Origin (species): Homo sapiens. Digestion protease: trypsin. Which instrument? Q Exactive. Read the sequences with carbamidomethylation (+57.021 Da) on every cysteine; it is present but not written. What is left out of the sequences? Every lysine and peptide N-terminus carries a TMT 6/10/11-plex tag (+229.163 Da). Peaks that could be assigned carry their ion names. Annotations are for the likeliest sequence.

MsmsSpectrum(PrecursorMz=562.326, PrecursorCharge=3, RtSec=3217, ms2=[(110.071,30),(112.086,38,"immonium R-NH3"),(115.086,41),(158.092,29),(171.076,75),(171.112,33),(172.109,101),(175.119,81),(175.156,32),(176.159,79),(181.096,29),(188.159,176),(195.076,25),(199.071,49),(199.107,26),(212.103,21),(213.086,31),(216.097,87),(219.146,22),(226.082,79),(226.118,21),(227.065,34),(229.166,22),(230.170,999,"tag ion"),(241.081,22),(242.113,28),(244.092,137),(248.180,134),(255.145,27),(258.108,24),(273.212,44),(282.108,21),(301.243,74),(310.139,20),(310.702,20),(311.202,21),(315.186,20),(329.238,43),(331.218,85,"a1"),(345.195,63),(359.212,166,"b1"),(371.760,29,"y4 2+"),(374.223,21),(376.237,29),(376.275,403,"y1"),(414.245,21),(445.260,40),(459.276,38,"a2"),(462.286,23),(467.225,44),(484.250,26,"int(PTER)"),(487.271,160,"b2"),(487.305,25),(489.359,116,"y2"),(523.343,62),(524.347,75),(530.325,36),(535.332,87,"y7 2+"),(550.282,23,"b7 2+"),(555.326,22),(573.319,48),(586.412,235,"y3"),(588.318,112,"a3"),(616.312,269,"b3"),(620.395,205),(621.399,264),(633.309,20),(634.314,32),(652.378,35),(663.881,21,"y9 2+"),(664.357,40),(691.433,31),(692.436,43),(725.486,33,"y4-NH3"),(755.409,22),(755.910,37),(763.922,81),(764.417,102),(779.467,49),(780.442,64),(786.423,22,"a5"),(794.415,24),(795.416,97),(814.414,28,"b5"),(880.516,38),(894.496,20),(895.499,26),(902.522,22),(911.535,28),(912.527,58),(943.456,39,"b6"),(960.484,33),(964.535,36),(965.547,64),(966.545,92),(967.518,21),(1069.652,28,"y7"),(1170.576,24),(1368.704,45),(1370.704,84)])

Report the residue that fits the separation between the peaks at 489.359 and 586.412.
The gap equals 97.053 and corresponds to proline (P), which has a residue mass of 97.053.

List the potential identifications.
1. EQEPTERPLK (0.99)